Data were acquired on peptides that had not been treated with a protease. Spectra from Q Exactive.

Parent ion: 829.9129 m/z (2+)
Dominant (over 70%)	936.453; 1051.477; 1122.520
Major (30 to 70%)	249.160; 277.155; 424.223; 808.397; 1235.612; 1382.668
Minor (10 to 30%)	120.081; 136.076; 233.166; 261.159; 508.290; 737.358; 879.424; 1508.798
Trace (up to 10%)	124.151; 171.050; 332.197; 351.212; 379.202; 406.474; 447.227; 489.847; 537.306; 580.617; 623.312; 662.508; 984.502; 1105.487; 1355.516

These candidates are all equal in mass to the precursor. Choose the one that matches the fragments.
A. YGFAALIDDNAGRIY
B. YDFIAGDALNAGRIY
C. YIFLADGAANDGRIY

The answer is C.

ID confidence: confident, 99%
Peak assignments: 508.290 y4; 623.312 y5; 737.358 y6; 808.397 y7; 879.424 y8; 936.453 y9; 1051.477 y10; 1122.520 y11; 1235.612 y12; 1382.668 y13; 277.155 b2; 424.223 b3; 537.306 b4; 1105.487 y11-NH3; 249.160 a2; 233.166 internal IF-CO; 261.159 internal IF; 332.197 internal FLA; 447.227 internal FLAD; 120.081 Imm-F; 136.076 Imm-Y